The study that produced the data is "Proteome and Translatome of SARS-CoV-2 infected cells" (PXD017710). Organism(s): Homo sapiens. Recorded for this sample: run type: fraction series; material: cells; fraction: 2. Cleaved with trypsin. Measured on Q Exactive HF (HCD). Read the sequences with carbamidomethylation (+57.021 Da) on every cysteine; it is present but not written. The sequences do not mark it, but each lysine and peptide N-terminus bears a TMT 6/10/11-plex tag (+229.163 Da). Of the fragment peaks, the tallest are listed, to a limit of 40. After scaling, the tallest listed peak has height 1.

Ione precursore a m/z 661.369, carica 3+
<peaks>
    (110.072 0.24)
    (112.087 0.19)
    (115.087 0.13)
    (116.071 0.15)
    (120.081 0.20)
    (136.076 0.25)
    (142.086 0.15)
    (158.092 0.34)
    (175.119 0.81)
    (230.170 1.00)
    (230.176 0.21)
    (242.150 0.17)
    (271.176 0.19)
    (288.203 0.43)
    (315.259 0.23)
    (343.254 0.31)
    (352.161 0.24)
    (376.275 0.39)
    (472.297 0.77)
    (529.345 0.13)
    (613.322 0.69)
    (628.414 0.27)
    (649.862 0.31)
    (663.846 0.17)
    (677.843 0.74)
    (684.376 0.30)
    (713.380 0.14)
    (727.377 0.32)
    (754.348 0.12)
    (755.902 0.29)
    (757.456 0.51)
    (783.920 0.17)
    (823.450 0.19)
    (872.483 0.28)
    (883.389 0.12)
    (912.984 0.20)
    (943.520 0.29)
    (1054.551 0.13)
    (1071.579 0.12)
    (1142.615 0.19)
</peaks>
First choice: IEPDRAQADEVLQLR
Assignment confidence: 0.99
Calculated monoisotopic mass: 1981.0795 Da
Bond coverage: 13 of 14
Protein match: Periplakin (PPL, O60437)
Location: 1000-1014
Taxon: Homo sapiens
Fragment matches:
175.12  y1 +R
288.20  y2 +L
529.35  y4 +LQ
628.41  y5 +V
757.46  y6 +E
872.48  y7 +D
943.52  y8 +A
1071.58  y9 +Q
1142.62  y10 +A
649.86  y11(2+) +R
755.90  y13(2+) +PD
343.25  b1 +I
472.30  b2 +E
684.38  b4 +PD
613.32  b9(2+)
677.84  b10(2+) +E
727.38  b11(2+) +V
783.92  b12(2+) +L
158.09  y1-17
271.18  y2-17
1054.55  y9-17
823.45  b5-17
315.26  a1
242.15  LQ internal
112.09  imm. R-17
230.17  intact tag